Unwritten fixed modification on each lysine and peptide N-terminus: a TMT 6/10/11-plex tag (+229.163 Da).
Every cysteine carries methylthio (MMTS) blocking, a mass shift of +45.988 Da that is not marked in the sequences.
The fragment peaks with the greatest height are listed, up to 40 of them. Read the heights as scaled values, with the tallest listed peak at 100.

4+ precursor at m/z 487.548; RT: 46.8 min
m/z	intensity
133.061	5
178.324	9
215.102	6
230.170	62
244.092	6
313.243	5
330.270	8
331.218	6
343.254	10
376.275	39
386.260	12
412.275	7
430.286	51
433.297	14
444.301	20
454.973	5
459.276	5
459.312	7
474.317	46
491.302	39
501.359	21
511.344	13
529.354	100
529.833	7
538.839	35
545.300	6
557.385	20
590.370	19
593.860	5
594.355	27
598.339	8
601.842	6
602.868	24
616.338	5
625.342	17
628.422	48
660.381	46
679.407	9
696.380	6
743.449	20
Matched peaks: 376.275 y1+ +K | 491.302 y2+ +D | 590.370 y3+ +V | 474.317 y4++ +K | 538.839 y5++ +E | 602.868 y6++ +Q | 660.381 y7++ +D | 343.254 b1+ +L | 430.286 b2+ +S | 529.354 b3+ +V | 628.422 b4+ +V | 743.449 b5+ +D | 679.407 b8++ +QEK | 529.833 y5-H2O++ | 593.860 y6-H2O++ | 594.355 y6-NH3++ | 412.275 b2-H2O+ | 511.344 b3-H2O+ | 501.359 a3+ | 215.102 VD internal | 244.092 DQ internal | 230.170 tag ion
Top candidate: LSVVDQEKVDK (99%)
PTMs: only the fixed ones | Cleavages seen: 10 of 10 | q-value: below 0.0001 | Precursor neutral mass: 1946.163 Da | Order not shown by the fragments: none

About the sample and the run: The origin of the sample is Mus musculus. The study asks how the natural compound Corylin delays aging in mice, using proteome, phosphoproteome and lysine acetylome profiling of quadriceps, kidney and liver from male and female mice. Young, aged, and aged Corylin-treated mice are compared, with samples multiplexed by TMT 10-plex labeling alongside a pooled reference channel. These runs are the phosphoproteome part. Recorded for this sample: strain: C57BL/6J; material: quadriceps muscle; extract: TiO2 phosphopeptide enrichment (acetyl-lysine flow-through); sex: female; mixed groups: young, aged, aged + Corylin, pooled reference. Proteolysis: trypsin. Instrument of acquisition: Orbitrap Fusion Lumos.